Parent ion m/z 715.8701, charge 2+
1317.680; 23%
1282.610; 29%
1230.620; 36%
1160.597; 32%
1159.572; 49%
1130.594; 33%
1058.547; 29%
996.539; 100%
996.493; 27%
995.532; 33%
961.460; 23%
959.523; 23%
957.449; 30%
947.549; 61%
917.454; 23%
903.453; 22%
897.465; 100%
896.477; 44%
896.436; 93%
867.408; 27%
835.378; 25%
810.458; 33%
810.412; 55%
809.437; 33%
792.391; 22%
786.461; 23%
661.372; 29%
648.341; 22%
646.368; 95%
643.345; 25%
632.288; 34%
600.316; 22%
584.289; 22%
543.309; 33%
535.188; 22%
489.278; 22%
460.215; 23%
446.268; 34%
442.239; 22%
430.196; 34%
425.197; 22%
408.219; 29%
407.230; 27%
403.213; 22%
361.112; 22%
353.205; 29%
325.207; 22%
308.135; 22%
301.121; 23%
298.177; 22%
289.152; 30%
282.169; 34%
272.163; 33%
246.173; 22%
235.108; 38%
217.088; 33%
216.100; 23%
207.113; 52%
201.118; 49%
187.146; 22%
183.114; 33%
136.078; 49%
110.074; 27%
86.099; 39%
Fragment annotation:
- 996.54: y9 M+1
- 646.37: y6
- 136.08: imm. Y
- 896.48: y8
- 86.10: imm. L/I
- 272.16: b3
- 183.11: b2-18
- 809.44: y7
- 995.53: y9
Plausible peptides:
1. LSAYVSYGGLLMR isolated at M+1: fair
Precursor neutral mass: 1429.726 Da (M+1 peak)

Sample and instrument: Material from Homo sapiens was analysed. One-shot shotgun proteome profiling of a human induced pluripotent stem cell line without prefractionation, using a long monolithic silica C18 capillary column and a long gradient. Measurements were made in triplicate to build a customised protein database. Sample details: strain: 201B7 induced pluripotent stem cell line (passage 32); material: cell lysate tryptic digest. Proteins were proteolysed with trypsin. MS instrument: TripleTOF 5600.